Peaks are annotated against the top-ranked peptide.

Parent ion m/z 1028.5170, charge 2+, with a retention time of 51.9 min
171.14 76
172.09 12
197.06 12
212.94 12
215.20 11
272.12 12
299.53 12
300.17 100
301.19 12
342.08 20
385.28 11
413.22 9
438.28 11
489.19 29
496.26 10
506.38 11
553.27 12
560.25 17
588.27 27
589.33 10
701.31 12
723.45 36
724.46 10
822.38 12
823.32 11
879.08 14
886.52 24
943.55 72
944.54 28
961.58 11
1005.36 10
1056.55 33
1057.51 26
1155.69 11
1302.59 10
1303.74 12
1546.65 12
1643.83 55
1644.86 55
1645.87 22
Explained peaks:
438.28 y4
553.27 y5 +D
723.45 y7 +GL
886.52 y8 +Y
943.55 y9 +G
1056.55 y10 +I
1155.69 y11 +V
1302.59 y12 +F
1546.65 y14 +DE
1643.83 y15 +P
822.38 y15(2+)
879.08 y16(2+) +I
171.14 b2 +GI
300.17 b3 +E
413.22 b4 +I
272.12 a3
385.28 a4
724.46 y7+i
944.54 y9+i
1057.51 y10+i
1644.86 y15+i
Possible sequences:
* GIEIPDEFVIGYGLDYAGK, 0.99
Modifications: none
Chemical formula: C96H142N20O30
Monoisotopic mass: 2055.0201 Da
Precursor mass error: -0.3 ppm
Matched intensity: 70%
Backbone bonds with an ion: 12 of 18
From protein: Hypoxanthine phosphoribosyltransferase (Ccel_0084, B8I4B8)
Protein positions: 143-161
Species: Ruminiclostridium cellulolyticum

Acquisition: Sample details: organism: Ruminiclostridium cellulolyticum + Desulfovibrio vulgaris + Methanospirillum hungatei + Methanosaeta concilii; strain: H10 + Hildenborough + JF-1 + GP6; material: cells (quad-culture cell pellet); medium: modified VM medium with 10 g/L cellulose. Proteolysis was carried out with trypsin. Instrument and fragmentation method: LTQ Orbitrap Elite, HCD. The fragment scans are low resolution (about ±0.5 m/z).